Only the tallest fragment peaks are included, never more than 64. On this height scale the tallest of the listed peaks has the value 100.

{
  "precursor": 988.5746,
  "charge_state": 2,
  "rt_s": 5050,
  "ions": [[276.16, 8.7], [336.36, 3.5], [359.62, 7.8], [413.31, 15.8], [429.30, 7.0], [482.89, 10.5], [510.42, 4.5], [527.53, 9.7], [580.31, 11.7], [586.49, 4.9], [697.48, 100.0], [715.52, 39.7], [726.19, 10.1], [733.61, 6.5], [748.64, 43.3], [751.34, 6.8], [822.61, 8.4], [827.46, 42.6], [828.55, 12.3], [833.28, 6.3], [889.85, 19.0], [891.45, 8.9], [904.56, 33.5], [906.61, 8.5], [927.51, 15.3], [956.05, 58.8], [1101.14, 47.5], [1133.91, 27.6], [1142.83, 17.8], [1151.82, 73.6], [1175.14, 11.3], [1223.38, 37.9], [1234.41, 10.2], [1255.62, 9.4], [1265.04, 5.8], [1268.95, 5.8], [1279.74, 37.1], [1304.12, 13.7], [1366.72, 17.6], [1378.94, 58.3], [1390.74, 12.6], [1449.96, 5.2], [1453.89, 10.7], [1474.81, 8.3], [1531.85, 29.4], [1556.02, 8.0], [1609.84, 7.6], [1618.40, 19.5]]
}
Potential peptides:
1. AVQVEAVQPLLLENLALR (0.90)
Calculated mass: 1975.1466 Da
Precursor mass error: -6.1 ppm
Bonds covered: 7 of 17
Protein match: Ran guanine nucleotide release factor (RANGRF, A0A287AY47)
Precursor neutral mass: 1975.135 Da
Fragment assignments:
697.48,b7
1151.82,y10
1378.94,y12
715.52,y6
1279.74,y11
904.56,b9-H2O
1390.74,b13
828.55,y7
580.31,b6-H2O
527.53,b5
1449.96,y13
586.49,y5
510.42,b5-NH3

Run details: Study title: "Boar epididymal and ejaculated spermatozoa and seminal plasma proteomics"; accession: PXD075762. This sample is of Sus scrofa domesticus origin. The sample: strain: Pietrain; material: epididymal spermatozoa; health: mature fertile; fraction: gel band 14; extract: SDS extraction, SDS-PAGE in-gel tryptic digest. Digestion: trypsin. Mass spectrometer: LTQ Orbitrap Velos. Fragmentation method: CID. Fragment tolerance: 0.5 m/z.